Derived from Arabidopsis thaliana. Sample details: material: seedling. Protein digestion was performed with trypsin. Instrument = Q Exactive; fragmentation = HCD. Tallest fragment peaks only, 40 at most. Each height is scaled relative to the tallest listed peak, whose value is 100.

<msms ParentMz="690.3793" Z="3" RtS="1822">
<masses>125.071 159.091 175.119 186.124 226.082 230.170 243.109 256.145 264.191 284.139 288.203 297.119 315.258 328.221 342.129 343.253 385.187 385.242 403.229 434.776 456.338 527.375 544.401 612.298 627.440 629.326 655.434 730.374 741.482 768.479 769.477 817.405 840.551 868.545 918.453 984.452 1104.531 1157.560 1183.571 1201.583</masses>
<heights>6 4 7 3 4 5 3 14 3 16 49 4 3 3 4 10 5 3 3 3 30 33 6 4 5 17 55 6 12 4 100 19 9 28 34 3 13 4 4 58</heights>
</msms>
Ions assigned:
m/z 175.119: y1 +R
m/z 288.203: y2 +I
m/z 403.229: y3 +D
m/z 629.326: y5 +PE
m/z 730.374: y6 +T
m/z 817.405: y7 +S
m/z 918.453: y8 +T
m/z 1104.531: y9 +W
m/z 1201.583: y10 +P
m/z 343.253: b1 +[TMT6plex]-L
m/z 456.338: b2 +I
m/z 527.375: b3 +A
m/z 655.434: b4 +Q
m/z 769.477: b5 +N
m/z 868.545: b6 +V
m/z 612.298: y5-NH3
m/z 1183.571: y10-H2O
m/z 315.258: a1
m/z 627.440: a4
m/z 741.482: a5
m/z 840.551: a6
m/z 243.109: internal QN
m/z 256.145: internal PW-CO
m/z 284.139: internal PW
m/z 342.129: internal PED
m/z 385.187: internal PWT
m/z 159.091: immonium W
m/z 230.170: whole tag
Suggested sequence: [TMT6plex]-LIAQNVPWTSTPEDIR
Estimated probability: 0.99
Elemental formula: C90[13C]4H150N23[15N]O28
Mass error: +0.2 ppm
Cleavages seen: 14 of 15
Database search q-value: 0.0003
Observed mass: 2068.116 Da